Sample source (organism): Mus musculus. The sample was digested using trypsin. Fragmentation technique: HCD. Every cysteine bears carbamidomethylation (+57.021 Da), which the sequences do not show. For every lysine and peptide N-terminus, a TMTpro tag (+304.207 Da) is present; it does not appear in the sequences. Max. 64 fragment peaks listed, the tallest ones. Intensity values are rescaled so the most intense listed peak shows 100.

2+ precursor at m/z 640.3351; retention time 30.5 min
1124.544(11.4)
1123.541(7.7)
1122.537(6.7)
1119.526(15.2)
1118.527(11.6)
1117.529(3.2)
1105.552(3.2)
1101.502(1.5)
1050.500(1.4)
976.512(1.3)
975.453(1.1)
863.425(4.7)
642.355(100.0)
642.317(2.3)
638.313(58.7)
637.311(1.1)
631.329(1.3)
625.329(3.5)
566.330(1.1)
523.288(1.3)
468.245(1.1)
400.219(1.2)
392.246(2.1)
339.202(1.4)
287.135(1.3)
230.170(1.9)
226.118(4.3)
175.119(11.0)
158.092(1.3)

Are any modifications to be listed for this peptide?
No, none.

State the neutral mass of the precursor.
First m/z − 1.00728, then × 2: 1278.656 Da.

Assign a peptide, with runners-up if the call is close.
SMDPQLER
Assignment confidence: confident, 99%

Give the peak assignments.
175.12 -> y1 +R, 642.36 -> y5, 392.25 -> b1 +S, 523.29 -> b2 +M, 638.31 -> b3 +D, 863.43 -> b5 +PQ, 976.51 -> b6 +L, 1105.55 -> b7 +E, 158.09 -> y1-NH3, 287.14 -> y2-NH3, 400.22 -> y3-NH3, 625.33 -> y5-NH3, 631.33 -> precursor-H2O++, 226.12 -> int. PQ, 339.20 -> int. PQL, 468.25 -> int. PQLE

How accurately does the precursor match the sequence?
The expected m/z is 640.3354, making the error -0.5 ppm.

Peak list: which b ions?
b1, b2, b3, b5, b6 and b7.

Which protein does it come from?
Dynamin-1 (Dnm1, P39053), residues 650 to 657; the same sequence is also encoded elsewhere (other genes: 2).